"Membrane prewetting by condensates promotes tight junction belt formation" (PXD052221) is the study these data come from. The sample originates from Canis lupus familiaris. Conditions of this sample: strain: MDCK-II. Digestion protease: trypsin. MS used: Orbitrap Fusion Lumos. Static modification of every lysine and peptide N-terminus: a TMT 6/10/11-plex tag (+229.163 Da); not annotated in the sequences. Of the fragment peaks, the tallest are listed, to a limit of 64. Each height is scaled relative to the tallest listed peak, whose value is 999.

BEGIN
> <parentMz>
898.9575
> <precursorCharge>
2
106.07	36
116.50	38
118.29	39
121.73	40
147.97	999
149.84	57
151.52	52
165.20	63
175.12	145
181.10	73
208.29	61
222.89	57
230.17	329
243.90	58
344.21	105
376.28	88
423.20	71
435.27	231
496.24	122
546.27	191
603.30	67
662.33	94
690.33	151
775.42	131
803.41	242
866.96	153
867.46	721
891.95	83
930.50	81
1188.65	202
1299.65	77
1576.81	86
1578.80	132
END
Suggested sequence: NSDGSIPM[Oxidation]TVDFIR
Confidence: near certain
PTMs: oxidation on M8; Elemental formula: C74[13C]4H126N19[15N]O26S; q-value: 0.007; Protein's organism: Canis lupus; Precursor neutral mass: 1795.900 Da
Assignments:
m/z 175.12: y1
m/z 230.17: cleaved tag
m/z 344.21: b1
m/z 435.27: y3
m/z 546.27: b3
m/z 603.30: b4
m/z 662.33: a5
m/z 690.33: b5
m/z 775.42: a6
m/z 803.41: b6
m/z 866.96: parent-CH4SO²⁺
m/z 930.50: y8-CH4SO